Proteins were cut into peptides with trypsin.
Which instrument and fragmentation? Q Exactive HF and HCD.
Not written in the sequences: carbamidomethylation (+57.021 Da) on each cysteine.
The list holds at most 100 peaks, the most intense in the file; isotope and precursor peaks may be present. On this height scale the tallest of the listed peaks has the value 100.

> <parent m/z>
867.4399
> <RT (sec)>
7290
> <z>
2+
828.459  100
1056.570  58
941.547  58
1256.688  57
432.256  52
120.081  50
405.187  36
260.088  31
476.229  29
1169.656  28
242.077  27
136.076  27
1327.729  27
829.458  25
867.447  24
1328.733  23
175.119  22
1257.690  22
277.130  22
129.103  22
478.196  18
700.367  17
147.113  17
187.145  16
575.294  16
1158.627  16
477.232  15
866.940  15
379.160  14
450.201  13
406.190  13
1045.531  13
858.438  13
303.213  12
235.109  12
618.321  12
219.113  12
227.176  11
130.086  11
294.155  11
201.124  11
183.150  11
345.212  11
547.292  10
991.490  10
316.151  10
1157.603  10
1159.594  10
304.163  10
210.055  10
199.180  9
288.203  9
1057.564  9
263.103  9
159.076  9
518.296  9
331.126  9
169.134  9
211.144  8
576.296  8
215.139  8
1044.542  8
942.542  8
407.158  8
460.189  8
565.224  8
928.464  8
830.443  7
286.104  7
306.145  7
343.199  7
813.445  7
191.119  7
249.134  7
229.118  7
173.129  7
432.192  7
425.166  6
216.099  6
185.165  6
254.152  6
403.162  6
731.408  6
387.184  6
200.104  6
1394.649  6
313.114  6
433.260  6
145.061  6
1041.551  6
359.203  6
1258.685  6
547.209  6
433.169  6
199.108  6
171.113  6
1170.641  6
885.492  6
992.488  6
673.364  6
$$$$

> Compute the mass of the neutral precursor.
Neutral mass: 1732.865 Da; formula: (m/z − 1.00728) × 2.

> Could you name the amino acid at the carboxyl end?
It is lysine (K).

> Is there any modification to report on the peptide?
No, none.

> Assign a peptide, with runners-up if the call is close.
GSDFASLDLPIADERK (high)

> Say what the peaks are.
147.113 is y1, 303.213 is y2, 432.256 is y3, 547.292 is y4, 618.321 is y5, 731.408 is y6, 828.459 is y7, 941.547 is y8, 1056.570 is y9, 1169.656 is y10, 1256.688 is y11, 1327.729 is y12, 145.061 is b2, 260.088 is b3, 407.158 is b4, 478.196 is b5, 565.224 is b6, 129.103 is y1-H2O, 130.086 is y1-NH3, 242.077 is b3-H2O, 460.189 is b5-H2O, 547.209 is b6-H2O, 379.160 is a4, 450.201 is a5, 858.438 is parent-H2O²⁺, 867.447 is parent²⁺, 159.076 is AS internal, 173.129 is SL-CO internal, 183.150 is LP-CO internal, 191.119 is FA-CO internal, 201.124 is SL internal, 211.144 is LP internal, 219.113 is FA internal, 229.118 is LD internal, 235.109 is DF-CO internal, 263.103 is DF internal, 306.145 is FAS internal, 316.151 is SLD internal, 120.081 is F immonium, 433.260 is y3 isotope, 829.458 is y7 isotope, 942.542 is y8 isotope, 1057.564 is y9 isotope, 1257.690 is y11 isotope, 1258.685 is y11 2nd isotope, 1328.733 is y12 isotope

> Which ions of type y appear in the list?
y1, y2, y3, y4, y5, y6, y7, y8, y9, y10, y11 and y12.

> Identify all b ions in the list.
b2, b3, b4, b5 and b6.